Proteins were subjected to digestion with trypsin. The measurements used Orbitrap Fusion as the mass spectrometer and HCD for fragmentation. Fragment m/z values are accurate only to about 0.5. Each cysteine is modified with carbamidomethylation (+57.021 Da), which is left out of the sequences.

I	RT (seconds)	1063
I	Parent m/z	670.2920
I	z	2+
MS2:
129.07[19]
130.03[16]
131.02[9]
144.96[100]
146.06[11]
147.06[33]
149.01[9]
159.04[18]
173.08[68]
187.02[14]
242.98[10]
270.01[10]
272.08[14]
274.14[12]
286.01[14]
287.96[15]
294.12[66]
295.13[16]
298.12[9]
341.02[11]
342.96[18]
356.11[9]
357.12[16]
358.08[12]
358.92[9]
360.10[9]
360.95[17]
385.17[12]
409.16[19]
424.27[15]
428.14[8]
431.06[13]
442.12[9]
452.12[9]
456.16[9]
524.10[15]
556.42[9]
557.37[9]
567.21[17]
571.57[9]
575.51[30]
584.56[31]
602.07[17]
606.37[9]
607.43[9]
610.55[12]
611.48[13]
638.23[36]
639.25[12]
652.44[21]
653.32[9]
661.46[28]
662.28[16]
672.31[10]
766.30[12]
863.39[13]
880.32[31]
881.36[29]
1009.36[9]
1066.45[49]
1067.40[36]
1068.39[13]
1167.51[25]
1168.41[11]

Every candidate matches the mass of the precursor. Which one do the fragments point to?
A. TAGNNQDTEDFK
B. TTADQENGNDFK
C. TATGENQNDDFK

It's C: TATGENQNDDFK. Matched b and y ions per candidate: 8 for A, 5 for B and 13 for C.

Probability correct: 99%
Matched peaks: y1-H2O 129.07; a2 144.96; y1 147.06; b2 173.08; b3 274.14; y2 294.12; y3 409.16; b5-H2O 442.12; y4 524.10; y10^2+ 584.56; y5 638.23; y5 isotope 639.25; parent-H2O^2+ 661.46; y6 766.30; y7 880.32; y8 1009.36; y9 1066.45; y9 isotope 1067.40; y10 1167.51; y10 isotope 1168.41